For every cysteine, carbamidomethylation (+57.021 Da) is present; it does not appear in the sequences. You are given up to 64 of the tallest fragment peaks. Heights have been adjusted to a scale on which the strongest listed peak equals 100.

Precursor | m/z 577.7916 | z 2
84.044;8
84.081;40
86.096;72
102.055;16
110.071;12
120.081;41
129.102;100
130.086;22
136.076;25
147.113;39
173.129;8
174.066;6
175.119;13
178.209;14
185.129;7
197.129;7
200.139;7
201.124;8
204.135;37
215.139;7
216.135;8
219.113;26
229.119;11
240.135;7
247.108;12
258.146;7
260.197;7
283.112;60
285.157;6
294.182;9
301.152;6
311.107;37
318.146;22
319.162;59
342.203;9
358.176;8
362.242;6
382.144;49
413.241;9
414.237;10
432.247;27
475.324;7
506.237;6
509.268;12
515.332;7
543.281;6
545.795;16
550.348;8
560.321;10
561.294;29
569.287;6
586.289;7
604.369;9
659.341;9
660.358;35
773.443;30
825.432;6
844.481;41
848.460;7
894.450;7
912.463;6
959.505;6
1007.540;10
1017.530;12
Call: M[Oxidation]YALVEIN[Deamidated]GK
Posterior probability: 0.99
Mass error: -0.2 ppm
Intensity explained: 73%
Bond coverage: 9 of 9
Order not fixed by the main ion series: none
Ion assignments:
84.044;8 [immonium E-H2O]
84.081;40 [immonium K-NH3]
86.096;72 [immonium L/I]
102.055;16 [immonium E]
110.071;12 [?]
120.081;41 [?]
129.102;100 [y1-H2O+]
130.086;22 [y1-NH3+]
136.076;25 [immonium Y]
147.113;39 [y1+]
173.129;8 [?]
174.066;6 [?]
175.119;13 [?]
178.209;14 [?]
185.129;7 [internal AL]
197.129;7 [?]
200.139;7 [?]
201.124;8 [internal VE-CO]
204.135;37 [y2+]
215.139;7 [?]
216.135;8 [?]
219.113;26 [?]
229.119;11 [internal VE]
240.135;7 [?]
247.108;12 [b2-CH4SO+]
258.146;7 [?]
260.197;7 [?]
283.112;60 [a2+]
285.157;6 [?]
294.182;9 [?]
301.152;6 [y3-H2O+]
311.107;37 [b2+]
318.146;22 [b3-CH4SO+]
319.162;59 [y3+]
342.203;9 [internal LVE]
358.176;8 [?]
362.242;6 [?]
382.144;49 [b3+]
413.241;9 [internal ALVE]
414.237;10 [y4-H2O+]
432.247;27 [y4+]
475.324;7 [?]
506.237;6 [?]
509.268;12 [?]
515.332;7 [?]
543.281;6 [y5-H2O+]
545.795;16 [parent-CH4SO++]
550.348;8 [?]
560.321;10 [?]
561.294;29 [y5+]
569.287;6 [?]
586.289;7 [?]
604.369;9 [?]
659.341;9 [b6-CH4SO+]
660.358;35 [y6+]
773.443;30 [y7+]
825.432;6 [?]
844.481;41 [y8+]
848.460;7 [?]
894.450;7 [?]
912.463;6 [?]
959.505;6 [?]
1007.540;10 [y9+]
1017.530;12 [?]

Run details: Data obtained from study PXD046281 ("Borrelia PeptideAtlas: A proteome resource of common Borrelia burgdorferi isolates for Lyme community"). Material from Borreliella burgdorferi was analysed. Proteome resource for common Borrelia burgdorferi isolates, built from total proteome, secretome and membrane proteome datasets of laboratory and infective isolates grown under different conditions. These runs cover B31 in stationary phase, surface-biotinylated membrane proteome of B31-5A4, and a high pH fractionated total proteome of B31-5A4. Recorded for this sample: run type: fraction series; strain: B31-5A4; extract: total proteome, high pH reversed-phase fractionation; fraction: fraction 10.